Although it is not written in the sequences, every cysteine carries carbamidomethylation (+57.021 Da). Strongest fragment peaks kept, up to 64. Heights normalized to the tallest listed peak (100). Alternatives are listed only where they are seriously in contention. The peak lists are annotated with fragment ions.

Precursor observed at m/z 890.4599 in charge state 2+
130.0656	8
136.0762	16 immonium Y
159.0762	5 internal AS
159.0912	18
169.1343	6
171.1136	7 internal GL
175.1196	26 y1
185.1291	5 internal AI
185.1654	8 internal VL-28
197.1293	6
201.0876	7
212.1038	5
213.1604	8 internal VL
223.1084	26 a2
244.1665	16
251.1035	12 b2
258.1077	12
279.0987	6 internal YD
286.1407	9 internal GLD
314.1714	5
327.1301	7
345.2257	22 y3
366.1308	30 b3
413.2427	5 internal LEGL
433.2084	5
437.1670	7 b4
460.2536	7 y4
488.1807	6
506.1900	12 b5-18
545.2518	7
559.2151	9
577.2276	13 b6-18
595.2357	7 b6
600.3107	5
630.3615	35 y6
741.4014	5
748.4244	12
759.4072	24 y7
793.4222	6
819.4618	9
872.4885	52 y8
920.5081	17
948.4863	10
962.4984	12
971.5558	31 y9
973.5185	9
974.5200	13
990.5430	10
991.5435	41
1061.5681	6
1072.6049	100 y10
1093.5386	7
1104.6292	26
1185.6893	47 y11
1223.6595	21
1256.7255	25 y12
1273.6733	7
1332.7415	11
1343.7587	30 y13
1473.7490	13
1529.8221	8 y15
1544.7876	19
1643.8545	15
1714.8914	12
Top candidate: SYDASAITVLEGLDAVR (0.99)
Error: +0.1 ppm | Backbone bonds with an ion: 13 of 16 | Source protein: DNA gyrase subunit B (gyrBR2, A0ABY3Z3I6) | Location: 40-56 | Organism: Streptomyces rimosus | Residues the ladder does not order: S1-Y2, G12-L13, A15-V16

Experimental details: This one is from Streptomyces rimosus subsp. rimosus. Protease used: trypsin. The experiment used Q Exactive HF as its mass spectrometer. Fragment peaks have been charge-reduced to 1+ wherever their charge could be determined.